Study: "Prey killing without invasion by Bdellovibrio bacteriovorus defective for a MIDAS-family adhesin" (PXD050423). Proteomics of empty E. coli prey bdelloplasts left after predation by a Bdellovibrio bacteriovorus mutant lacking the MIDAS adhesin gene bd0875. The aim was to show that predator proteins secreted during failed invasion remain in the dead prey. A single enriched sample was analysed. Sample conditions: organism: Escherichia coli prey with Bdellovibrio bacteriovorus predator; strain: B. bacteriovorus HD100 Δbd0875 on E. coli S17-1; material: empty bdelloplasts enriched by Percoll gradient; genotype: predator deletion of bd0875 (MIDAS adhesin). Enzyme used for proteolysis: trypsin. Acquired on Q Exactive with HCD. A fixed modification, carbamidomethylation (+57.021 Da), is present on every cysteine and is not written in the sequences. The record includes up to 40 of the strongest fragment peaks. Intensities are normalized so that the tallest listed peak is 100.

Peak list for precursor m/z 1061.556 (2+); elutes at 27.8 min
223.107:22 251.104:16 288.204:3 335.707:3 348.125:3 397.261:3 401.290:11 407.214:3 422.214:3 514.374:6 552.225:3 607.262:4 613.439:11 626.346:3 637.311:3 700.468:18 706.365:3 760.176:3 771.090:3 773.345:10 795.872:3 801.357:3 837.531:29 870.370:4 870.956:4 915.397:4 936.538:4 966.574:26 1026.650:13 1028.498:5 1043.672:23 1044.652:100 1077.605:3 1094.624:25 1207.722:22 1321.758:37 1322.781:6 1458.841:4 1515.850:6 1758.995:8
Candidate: SYIGGEGHNLQEHSVILIR (0.99)
Formula: C93H148N28O29
Calculated mass: 2121.0967 Da
Bond coverage: 13 of 18
Observed mass: 2121.097 Da
Residues the ladder does not order: S1-Y2, I3-E6, I18-R19
Fragment annotation:
288.204: y2
401.290: y3
514.374: y4
613.439: y5
700.468: y6
837.531: y7
966.574: y8
1094.624: y9
1207.722: y10
1321.758: y11
1458.841: y12
1515.850: y13
251.104: b2
607.262: b6
801.357: b8
915.397: b9
1028.498: b10
1077.605: y9-NH3
870.956: y16-H2O 2+
795.872: b15-H2O 2+
223.107: a2
422.214: internal GHNL